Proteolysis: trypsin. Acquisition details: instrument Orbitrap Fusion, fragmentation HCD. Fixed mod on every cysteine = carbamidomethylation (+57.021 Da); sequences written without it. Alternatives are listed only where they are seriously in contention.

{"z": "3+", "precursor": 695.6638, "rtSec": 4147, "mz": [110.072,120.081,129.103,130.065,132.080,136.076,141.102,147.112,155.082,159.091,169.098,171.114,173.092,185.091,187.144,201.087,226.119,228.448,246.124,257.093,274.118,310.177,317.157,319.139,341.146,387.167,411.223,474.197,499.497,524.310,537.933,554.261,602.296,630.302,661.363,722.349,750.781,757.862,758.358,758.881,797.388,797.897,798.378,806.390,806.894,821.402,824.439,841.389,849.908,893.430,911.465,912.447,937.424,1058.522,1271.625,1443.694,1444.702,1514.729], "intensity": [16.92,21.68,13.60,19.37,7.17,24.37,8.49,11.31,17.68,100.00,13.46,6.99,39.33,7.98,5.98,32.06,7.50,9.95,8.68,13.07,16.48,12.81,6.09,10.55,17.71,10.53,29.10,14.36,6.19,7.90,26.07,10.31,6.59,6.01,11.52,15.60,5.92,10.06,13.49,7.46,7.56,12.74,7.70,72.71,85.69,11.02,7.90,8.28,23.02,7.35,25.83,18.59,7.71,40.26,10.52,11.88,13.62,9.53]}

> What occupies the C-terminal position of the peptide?
K, that is, lysine.

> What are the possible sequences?
AEWSPAGDNVFSYHITYK, 0.99

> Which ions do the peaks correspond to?
110.07 [immonium H], 120.08 [immonium F], 129.10 [y1-H2O], 136.08 [immonium Y], 141.10 [PA-CO internal], 147.11 [y1], 159.09 [immonium W], 169.10 [PA internal], 173.09 [a2], 185.09 [SP internal], 201.09 [b2], 226.12 [PAG internal], 246.12 [WS-CO internal], 274.12 [WS internal], 310.18 [y2], 341.15 [PAGD internal], 387.17 [b3], 411.22 [y3], 474.20 [b4], 524.31 [y4], 661.36 [y5], 722.35 [y12 2+], 757.86 [y13 2+], 758.36 [y13 2+ M+1], 797.39 [y14-H2O 2+], 797.90 [y14-H2O 2+ M+1], 806.39 [y14 2+], 806.89 [y14 2+ M+1], 824.44 [y6], 841.39 [y15-NH3 2+], 849.91 [y15 2+], 911.47 [y7], 1058.52 [y8], 1271.63 [y10], 1443.69 [y12], 1444.70 [y12 M+1], 1514.73 [y13]

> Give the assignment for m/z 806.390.
The ion at m/z 806.390 is y14 2+, corresponding to the last 14 residues (PAGDNVFSYHITYK), charge 2+.

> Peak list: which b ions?
b2, b3 and b4.

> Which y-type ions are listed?
y1, y2, y3, y4, y5, y6, y7, y8, y10, y12, y13, y14 and y15.